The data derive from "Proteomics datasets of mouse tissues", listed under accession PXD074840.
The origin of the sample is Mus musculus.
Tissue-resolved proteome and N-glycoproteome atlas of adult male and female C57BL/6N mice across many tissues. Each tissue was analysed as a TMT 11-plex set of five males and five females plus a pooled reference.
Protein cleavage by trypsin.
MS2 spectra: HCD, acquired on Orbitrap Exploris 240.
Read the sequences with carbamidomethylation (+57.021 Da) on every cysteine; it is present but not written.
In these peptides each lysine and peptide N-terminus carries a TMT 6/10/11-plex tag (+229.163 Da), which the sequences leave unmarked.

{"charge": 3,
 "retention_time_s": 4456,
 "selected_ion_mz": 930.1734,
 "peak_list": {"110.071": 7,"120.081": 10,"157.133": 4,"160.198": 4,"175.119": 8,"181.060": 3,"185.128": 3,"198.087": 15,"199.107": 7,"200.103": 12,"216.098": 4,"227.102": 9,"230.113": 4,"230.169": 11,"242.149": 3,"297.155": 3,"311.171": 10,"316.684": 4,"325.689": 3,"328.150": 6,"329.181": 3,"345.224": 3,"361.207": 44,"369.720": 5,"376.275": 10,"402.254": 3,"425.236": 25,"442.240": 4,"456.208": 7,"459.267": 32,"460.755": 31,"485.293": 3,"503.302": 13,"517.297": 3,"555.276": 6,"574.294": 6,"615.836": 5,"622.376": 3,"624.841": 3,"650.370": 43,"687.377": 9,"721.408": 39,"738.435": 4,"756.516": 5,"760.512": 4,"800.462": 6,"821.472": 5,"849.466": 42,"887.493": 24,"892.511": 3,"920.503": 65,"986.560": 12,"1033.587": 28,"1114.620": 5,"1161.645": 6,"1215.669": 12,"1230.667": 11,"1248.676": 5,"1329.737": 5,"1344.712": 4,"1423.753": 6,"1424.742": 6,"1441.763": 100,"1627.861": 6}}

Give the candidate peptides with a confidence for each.
TATFAQALQSVPETQVSILDNGLR [confident]

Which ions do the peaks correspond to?
  1441.763 y13
  920.503 b7
  650.370 b4
  849.466 b6
  721.408 b5
  459.267 y4
  1033.587 b8
  887.493 y8
  198.087 internal QS-H2O
  503.302 b3
  1215.669 y11
  986.560 y9
  200.103 internal AQ
  1230.667 b10-H2O
  230.169 cleaved tag
  311.171 internal LQS-H2O
  120.081 imm. F
  227.102 internal PE
  687.377 y6
  175.119 y1
  456.208 internal PETQ
  199.107 internal PE-CO
  555.276 internal PETQV
  1423.753 y13-H2O
  1424.742 y13-NH3
  1161.645 b9
  574.294 y5
  1627.861 y15
  800.462 y7
  328.150 internal PET
  821.472 a6
  1329.737 b11-H2O
  1114.620 y10
  1248.676 b10
  157.133 internal AL-CO
  230.113 internal TQ
  216.098 internal QS
  442.240 y4-NH3
  1344.712 y12
  242.149 internal LQ
  329.181 internal LQS
  345.224 y3
  622.376 a4
  402.254 b2
  892.511 a7
  185.128 internal AL
  485.293 b3-H2O

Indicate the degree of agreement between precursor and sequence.
Against the calculated m/z of 930.1729, the error is +0.5 ppm.